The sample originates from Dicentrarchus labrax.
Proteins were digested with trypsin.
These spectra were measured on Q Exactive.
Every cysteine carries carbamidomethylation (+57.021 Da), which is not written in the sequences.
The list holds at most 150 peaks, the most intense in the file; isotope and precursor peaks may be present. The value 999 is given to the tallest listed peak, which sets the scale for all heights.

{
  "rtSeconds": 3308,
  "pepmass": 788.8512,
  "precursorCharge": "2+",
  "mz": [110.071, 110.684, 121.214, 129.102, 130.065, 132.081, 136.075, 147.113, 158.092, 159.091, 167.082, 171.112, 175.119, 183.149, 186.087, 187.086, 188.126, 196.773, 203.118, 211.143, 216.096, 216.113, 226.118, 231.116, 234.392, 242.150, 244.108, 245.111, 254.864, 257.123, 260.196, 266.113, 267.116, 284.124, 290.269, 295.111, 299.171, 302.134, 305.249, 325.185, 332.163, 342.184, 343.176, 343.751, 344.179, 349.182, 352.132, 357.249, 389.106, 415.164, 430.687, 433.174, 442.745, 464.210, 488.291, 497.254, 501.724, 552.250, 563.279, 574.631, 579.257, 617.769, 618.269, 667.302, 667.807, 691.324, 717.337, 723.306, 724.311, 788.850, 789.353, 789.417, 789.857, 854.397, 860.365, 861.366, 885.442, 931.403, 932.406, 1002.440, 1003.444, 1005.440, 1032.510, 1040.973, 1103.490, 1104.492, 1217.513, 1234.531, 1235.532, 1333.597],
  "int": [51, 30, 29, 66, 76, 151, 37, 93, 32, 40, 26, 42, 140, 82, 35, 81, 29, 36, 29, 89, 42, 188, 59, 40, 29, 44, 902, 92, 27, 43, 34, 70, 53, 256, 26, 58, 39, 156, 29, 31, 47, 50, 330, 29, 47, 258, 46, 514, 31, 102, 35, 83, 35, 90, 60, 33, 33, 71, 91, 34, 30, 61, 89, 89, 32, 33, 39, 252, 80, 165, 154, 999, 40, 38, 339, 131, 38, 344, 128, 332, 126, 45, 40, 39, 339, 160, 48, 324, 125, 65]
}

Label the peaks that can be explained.
175.119 y1
349.182 y3
464.210 y4
563.279 y5
723.306 y6
860.365 y7
430.687 y7++
931.403 y8
1002.440 y9
501.724 y9++
1103.490 y10
552.250 y10++
1234.531 y11
617.769 y11++
1333.597 y12
667.302 y12++
244.108 b2
343.176 b3
717.337 b7
854.397 b8
158.092 y1-NH3
1217.513 y11-NH3
216.113 a2
788.850 prec++
231.116 int(VM)
284.124 int(VDS-H2O)
302.134 int(VDS)
332.163 int(VMT)
110.071 imm(H)
159.091 imm(W)
245.111 b2 M+1
344.179 b3 M+1
618.269 y11++ M+1
667.807 y12++ M+1
724.311 y6 M+1
789.353 prec++ M+1
789.857 prec++ M+2
861.366 y7 M+1
932.406 y8 M+1
1003.444 y9 M+1
1104.492 y10 M+1
1235.532 y11 M+1

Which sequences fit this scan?
GWVMTAAHCVDSSR
Probability correct: 0.99
Could also be: nothing close